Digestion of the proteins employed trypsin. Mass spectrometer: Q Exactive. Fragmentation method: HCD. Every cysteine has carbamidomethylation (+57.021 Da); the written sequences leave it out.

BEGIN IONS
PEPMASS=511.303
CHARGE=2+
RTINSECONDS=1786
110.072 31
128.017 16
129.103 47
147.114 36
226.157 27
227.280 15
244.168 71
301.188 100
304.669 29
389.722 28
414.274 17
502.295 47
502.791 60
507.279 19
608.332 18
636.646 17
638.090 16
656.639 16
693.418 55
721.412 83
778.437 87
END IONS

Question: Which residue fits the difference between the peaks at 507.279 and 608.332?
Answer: gap=101.053; residue=threonine (T); residue mass=101.048

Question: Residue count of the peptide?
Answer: 9 residues in total.

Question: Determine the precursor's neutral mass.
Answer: (m/z − 1.00728) × 2 = 1020.591 Da.

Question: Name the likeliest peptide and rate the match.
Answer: RVNHTLGPK - near certain, 99%

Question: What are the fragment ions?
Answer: 110.072 -> imm. H | 129.103 -> y1-18 | 147.114 -> y1 | 226.157 -> y2-18 | 244.168 -> y2 | 301.188 -> y3 | 304.669 -> b5^2 | 389.722 -> b7^2 | 414.274 -> y4 | 502.295 -> prec-18^2 | 502.791 -> prec-17^2 | 507.279 -> b4 | 608.332 -> b5 | 693.418 -> a6 | 721.412 -> b6 | 778.437 -> b7